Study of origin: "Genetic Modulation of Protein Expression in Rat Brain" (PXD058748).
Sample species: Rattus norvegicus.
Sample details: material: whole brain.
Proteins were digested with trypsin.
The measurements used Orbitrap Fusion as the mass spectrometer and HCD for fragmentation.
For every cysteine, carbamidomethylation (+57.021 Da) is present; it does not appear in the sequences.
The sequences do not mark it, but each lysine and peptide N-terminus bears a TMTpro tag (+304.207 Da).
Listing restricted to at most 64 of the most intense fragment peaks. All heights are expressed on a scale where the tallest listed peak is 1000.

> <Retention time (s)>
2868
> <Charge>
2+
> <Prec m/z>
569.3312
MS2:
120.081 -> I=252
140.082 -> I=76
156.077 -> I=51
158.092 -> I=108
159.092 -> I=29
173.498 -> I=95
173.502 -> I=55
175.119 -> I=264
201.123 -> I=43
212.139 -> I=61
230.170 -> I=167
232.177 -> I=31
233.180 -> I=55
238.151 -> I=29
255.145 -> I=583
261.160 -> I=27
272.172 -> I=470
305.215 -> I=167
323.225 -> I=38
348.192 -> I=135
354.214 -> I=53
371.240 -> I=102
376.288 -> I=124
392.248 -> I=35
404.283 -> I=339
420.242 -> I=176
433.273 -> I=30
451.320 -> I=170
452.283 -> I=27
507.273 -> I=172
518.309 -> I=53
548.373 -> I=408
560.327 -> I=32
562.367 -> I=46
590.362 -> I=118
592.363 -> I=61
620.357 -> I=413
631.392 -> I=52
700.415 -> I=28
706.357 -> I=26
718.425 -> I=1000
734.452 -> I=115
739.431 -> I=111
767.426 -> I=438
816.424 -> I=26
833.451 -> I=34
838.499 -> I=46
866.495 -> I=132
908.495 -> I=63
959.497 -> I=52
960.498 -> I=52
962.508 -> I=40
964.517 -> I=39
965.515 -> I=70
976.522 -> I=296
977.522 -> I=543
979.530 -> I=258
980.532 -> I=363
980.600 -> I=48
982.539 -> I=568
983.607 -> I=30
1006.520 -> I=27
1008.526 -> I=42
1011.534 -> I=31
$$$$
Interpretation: DSLFVPR [0.99]
Modifications: only the fixed ones; Calculated mass: 1136.6514 Da; Bonds covered: 6 of 6; Observed mass: 1136.648 Da; Order not fixed by the main ion series: none
Ion assignments: immonium F 120.081, y(1)-NH3 158.092, y(1) 175.119, int(SL) 201.123, y(2)-NH3 255.145, int(LF) 261.160, y(2) 272.172, intact tag 305.215, int(SLF) 348.192, y(3)-NH3 354.214, y(3) 371.240, a(1) 392.248, b(1) 420.242, b(2) 507.273, y(4) 518.309, p-H2O(2+) 560.327, a(3) 592.363, b(3) 620.357, y(5) 631.392, y(6)-H2O 700.415, y(6) 718.425, a(4) 739.431, b(4) 767.426, a(5) 838.499, b(5) 866.495